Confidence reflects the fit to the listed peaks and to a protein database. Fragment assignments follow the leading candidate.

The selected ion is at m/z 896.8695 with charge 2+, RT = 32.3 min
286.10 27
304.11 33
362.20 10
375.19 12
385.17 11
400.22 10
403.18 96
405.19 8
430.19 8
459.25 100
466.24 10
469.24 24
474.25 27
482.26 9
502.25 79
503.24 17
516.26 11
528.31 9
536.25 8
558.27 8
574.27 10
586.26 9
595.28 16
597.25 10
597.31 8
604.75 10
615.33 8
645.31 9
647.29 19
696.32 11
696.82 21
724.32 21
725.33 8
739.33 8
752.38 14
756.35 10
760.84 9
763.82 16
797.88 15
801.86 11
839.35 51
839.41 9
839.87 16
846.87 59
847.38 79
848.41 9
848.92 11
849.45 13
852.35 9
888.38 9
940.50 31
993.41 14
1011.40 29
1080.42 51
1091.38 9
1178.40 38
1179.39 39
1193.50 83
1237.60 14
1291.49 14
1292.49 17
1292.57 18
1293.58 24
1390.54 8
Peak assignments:
* 466.24 = y3 +YQR
* 595.28 = y4 +E
* 724.32 = y5 +E
* 1011.40 = y8 +GDD
* 1178.40 = y9 +S[Phospho]
* 1291.49 = y10 +L
* 1390.54 = y11 +V
* 304.11 = b3 +SSE
* 403.18 = b4 +V
* 502.25 = b5 +V
* 615.33 = b6 +L
* 839.35 = b8 +S[Phospho]G
* 1080.42 = y9-H3PO4
* 1193.50 = y10-H3PO4
* 597.25 = y10-H3PO4++
* 1292.57 = y11-H3PO4
* 696.32 = y12-H3PO4++
* 760.84 = y13-H3PO4++
* 286.10 = b3-H2O
* 385.17 = b4-H2O
* 597.31 = b6-H2O
* 375.19 = a4
* 474.25 = a5
* 1179.39 = y9 13C
* 1292.49 = y10 13C
* 1293.58 = y11-H3PO4 13C
Leading candidate: SSEVVLS[Phospho]GDDEEYQR
How sure: firm, 99%
PTMs: phosphorylation on S7 | Molecular formula: C70H110N19O34P | Theoretical neutral mass: 1791.7200 Da | Share of listed intensity explained: 53% | Bond coverage: 9 of 14 | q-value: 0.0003 | Protein match: Neuroblast differentiation-associated protein AHNAK (AHNAK, Q09666) | Protein positions: 109-123 | Measured neutral mass: 1791.724 Da | Order not fixed by the main ion series: S1-E3, Y13-R15

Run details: The sample was prepared from Homo sapiens. The proteins were cleaved with trypsin. Which instrument? autoflex.